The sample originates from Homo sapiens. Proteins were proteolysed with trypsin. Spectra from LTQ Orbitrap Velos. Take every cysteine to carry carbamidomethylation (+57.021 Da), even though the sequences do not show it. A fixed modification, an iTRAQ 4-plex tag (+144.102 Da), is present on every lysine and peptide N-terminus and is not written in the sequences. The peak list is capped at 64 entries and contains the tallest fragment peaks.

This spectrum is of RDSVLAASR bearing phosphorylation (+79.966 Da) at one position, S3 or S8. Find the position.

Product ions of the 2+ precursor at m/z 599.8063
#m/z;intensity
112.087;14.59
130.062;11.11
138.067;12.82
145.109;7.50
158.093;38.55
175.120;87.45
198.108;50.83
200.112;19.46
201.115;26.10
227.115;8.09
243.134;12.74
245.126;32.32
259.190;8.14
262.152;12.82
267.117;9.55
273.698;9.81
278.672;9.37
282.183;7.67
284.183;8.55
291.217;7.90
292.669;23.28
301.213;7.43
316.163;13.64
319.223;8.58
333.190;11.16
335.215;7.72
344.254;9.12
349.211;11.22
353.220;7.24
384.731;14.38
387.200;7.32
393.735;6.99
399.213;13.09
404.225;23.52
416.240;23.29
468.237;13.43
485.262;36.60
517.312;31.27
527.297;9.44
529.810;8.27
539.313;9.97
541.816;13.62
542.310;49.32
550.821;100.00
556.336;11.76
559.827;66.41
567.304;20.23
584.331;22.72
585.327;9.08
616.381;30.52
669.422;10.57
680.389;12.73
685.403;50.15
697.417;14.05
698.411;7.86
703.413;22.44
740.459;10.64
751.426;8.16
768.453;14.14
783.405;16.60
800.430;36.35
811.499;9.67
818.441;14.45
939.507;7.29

The ions y(4) at 404.225, y(5) at 517.312 and y(6) at 616.381 fit S3 and not S8. The modification is placed on S3, which gives RDS(ph)VLAASR.

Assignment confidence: 99%
Fragment ions:
  175.12 y(1)
  262.15 y(2)
  333.19 y(3)
  404.23 y(4)
  517.31 y(5)
  616.38 y(6)
  301.21 b(1)
  416.24 b(2)
  158.09 y(1)-NH3
  245.13 y(2)-NH3
  316.16 y(3)-NH3
  387.20 y(4)-NH3
  685.40 y(7)-H3PO4
  800.43 y(8)-H3PO4
  399.21 b(2)-NH3
  485.26 b(3)-H3PO4
  584.33 b(4)-H3PO4
  292.67 b(4)-H3PO4++
  697.42 b(5)-H3PO4
  349.21 b(5)-H3PO4++
  768.45 b(6)-H3PO4
  384.73 b(6)-H3PO4++
  550.82 precursor-H3PO4++
  112.09 immonium R-NH3
  145.11 whole tag
  585.33 b(4)-H3PO4 M+1
  698.41 b(5)-H3PO4 M+1